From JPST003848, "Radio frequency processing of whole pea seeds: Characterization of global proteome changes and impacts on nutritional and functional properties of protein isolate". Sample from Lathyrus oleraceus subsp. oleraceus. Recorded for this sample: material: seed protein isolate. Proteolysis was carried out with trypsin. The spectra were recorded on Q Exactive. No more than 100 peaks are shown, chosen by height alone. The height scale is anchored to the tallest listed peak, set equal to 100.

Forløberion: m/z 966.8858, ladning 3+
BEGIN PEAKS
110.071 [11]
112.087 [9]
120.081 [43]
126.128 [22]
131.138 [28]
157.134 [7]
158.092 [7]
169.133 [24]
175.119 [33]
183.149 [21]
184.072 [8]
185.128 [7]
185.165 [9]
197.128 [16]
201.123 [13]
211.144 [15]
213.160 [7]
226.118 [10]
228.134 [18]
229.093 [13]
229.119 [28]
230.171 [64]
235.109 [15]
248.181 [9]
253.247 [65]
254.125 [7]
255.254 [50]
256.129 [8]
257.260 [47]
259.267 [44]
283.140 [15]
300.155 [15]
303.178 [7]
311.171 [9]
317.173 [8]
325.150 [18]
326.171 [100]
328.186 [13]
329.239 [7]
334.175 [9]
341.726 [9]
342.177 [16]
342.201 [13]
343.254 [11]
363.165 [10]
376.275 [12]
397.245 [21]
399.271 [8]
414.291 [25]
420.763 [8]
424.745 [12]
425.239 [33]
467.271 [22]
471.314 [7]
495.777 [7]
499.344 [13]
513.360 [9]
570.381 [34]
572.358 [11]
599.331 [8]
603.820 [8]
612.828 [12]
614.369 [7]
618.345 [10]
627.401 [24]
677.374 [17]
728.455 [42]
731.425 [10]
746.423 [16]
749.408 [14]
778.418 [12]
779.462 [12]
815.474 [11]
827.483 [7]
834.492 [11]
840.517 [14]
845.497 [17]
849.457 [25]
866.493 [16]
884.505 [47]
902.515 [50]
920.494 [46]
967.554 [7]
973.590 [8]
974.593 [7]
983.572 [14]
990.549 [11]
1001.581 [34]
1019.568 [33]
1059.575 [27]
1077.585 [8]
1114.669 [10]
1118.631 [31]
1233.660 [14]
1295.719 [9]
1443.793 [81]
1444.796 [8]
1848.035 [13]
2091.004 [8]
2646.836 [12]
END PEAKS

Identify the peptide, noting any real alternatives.
(tmt)-RLAGTSSVINNLPLDVVAATFNLQR
Reliability: near certain, 99%

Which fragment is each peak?
imm R-17: 112.087
imm F: 120.081
tag reporter: 126.128
tag reporter: 131.138
y1-17: 158.092
y1: 175.119
whole tag: 230.171
y2: 303.178
internal PLD: 326.171
internal LDV: 328.186
internal INN: 342.177
internal TFN: 363.165
internal PLDV: 425.239
y5: 677.374
b5: 728.455
y6: 778.418
y7: 849.457
b7-18: 884.505
b7: 902.515
y8: 920.494
b8-18: 983.572
y18-17(2+): 990.549
b8: 1001.581
y9: 1019.568
y20-17(2+): 1077.585
b9: 1114.669
y10: 1118.631
y11: 1233.660
y13: 1443.793
y13 13C: 1444.796